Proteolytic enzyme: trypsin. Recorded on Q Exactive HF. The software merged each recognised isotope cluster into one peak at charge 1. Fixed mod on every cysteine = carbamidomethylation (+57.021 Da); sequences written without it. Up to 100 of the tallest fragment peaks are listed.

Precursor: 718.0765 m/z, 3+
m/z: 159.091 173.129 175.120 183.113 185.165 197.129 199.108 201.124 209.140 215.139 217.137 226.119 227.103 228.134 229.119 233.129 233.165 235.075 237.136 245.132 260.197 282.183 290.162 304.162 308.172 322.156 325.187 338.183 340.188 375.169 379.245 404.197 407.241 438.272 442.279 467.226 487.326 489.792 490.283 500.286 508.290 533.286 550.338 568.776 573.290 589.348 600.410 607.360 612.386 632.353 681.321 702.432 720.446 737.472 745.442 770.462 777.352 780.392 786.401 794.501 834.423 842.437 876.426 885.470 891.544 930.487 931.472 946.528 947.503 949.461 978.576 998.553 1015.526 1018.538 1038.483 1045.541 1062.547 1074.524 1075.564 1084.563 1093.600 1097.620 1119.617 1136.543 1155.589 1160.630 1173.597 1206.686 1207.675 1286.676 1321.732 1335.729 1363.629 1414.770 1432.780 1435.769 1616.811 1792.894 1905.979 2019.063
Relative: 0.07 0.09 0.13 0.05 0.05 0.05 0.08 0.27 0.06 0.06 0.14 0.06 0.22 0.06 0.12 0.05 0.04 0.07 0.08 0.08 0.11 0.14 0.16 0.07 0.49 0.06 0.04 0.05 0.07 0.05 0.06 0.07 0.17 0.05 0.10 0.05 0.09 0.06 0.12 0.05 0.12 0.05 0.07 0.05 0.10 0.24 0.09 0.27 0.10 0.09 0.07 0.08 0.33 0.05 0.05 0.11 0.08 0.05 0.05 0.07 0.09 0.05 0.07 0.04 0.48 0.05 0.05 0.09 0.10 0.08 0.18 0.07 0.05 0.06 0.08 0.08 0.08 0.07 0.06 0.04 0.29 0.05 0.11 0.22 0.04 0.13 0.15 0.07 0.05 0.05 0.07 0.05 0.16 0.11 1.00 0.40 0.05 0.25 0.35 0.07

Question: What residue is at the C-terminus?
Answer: Lysine [K].

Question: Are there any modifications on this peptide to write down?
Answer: Negative.

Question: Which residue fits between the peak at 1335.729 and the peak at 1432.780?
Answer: The interval measures 97.051 and matches proline (P), residue mass 97.053.

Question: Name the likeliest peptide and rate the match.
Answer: GLHVTVIPEIDSPGHLGAVLK 99%

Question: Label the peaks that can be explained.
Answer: internal VT-CO 173.129, internal VT-H2O 183.113, internal PE-CO 199.108, internal VT 201.124, internal HV-CO 209.140, internal PE 227.103, internal GAV 228.134, internal ID 229.119, internal HV 237.136, y2 260.197, b3-H2O 290.162, b3 308.172, internal HVT 338.183, internal IPE 340.188, a4 379.245, b4 407.241, y5 487.326, y10 2+ 489.792, b5-H2O 490.283, b5 508.290, internal PGHLGA 533.286, b6-H2O 589.348, y6 600.410, b6 607.360, b7-H2O 702.432, b7 720.446, y7 737.472, y9 891.544, y10 978.576, y11 1093.600, y12 1206.686, y13 1335.729, y14-H2O 1414.770, y14 1432.780

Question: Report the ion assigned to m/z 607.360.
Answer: The signal at m/z 607.360 is annotated b6: the first 6 residues (GLHVTV), charge 1+.